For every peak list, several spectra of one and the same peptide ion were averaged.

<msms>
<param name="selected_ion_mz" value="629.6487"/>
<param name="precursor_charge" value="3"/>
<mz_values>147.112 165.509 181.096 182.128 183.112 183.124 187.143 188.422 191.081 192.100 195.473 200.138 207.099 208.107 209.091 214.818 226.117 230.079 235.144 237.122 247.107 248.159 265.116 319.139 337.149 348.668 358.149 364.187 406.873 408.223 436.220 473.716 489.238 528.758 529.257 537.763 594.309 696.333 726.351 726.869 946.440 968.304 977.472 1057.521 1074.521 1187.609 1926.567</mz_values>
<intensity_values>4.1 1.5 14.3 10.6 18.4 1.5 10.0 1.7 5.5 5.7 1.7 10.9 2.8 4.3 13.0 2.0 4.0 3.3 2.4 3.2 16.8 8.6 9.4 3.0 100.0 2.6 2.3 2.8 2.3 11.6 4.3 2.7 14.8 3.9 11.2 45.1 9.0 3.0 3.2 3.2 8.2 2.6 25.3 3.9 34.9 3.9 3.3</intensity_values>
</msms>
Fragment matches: 147.112 [y_1]; 181.096 [a_2]; 191.081 [b_2-H2O]; 209.091 [b_2]; 226.117 [internal PQ]; 237.122 [internal YT-CO]; 247.107 [internal YT-H2O]; 248.159 [y_2]; 265.116 [internal YT]; 319.139 [y_5^2]; 337.149 [b_3]; 364.187 [internal VYT]; 408.223 [a_4]; 436.220 [b_4]; 489.238 [y_8^2]; 528.758 [y_9-H2O^2]; 529.257 [y_9-NH3^2]; 537.763 [y_9^2]; 594.309 [y_10^2]; 696.333 [internal PPSREE]; 726.351 [y_12^2]; 977.472 [y_8]; 1074.521 [y_9]; 1187.609 [y_10]
Assignment: E[-18.0106]PQVYTLPPSREEMTK
Posterior probability: 0.99
Modifications: cyclisation to pyroglutamate on E1; Formula: C83H131N21O27S; Calculated monoisotopic mass: 1885.9244 Da; Order taken from the database: E1-P2, Y5-T6, P9-R11, E12-M14

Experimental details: Ion dissociation was performed by HCD.